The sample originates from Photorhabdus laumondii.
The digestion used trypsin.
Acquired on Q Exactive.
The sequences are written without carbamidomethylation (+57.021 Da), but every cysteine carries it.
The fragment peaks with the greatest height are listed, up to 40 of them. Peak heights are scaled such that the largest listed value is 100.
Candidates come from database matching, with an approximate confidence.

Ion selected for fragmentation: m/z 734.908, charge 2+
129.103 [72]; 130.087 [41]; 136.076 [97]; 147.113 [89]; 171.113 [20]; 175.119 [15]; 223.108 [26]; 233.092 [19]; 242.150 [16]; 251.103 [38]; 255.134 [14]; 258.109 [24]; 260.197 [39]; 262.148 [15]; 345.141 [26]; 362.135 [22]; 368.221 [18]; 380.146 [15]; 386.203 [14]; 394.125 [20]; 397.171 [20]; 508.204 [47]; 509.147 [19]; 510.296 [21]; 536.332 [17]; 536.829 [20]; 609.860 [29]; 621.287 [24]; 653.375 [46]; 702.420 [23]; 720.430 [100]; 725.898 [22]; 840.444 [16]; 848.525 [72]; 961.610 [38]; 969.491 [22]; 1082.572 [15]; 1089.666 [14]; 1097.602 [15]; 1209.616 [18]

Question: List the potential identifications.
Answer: YSEQIKPISYLK
Estimated confidence: firm, 99%
Other possibilities: nothing close

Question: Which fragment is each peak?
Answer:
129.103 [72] y1-H2O; 130.087 [41] y1-NH3; 136.076 [97] imm(Y); 147.113 [89] y1; 171.113 [20] n/a; 175.119 [15] n/a; 223.108 [26] a2; 233.092 [19] b2-H2O; 242.150 [16] int. QI; 251.103 [38] b2; 255.134 [14] n/a; 258.109 [24] int. EQ; 260.197 [39] y2; 262.148 [15] n/a; 345.141 [26] int. SEQ; 362.135 [22] b3-H2O; 368.221 [18] n/a; 380.146 [15] b3; 386.203 [14] n/a; 394.125 [20] n/a; 397.171 [20] n/a; 508.204 [47] b4; 509.147 [19] n/a; 510.296 [21] y4; 536.332 [17] y9-H2O++; 536.829 [20] y9-NH3++; 609.860 [29] y10++; 621.287 [24] b5; 653.375 [46] y11++; 702.420 [23] y6-H2O; 720.430 [100] y6; 725.898 [22] prec-H2O++; 840.444 [16] n/a; 848.525 [72] y7; 961.610 [38] y8; 969.491 [22] n/a; 1082.572 [15] n/a; 1089.666 [14] y9; 1097.602 [15] n/a; 1209.616 [18] b10
Further peaks fit a co-eluting peptide: VSQALETLTYTNK, 2+, precursor 734.39. Ions: b4 386.203, y7 840.444, y8 969.491, y9 1082.572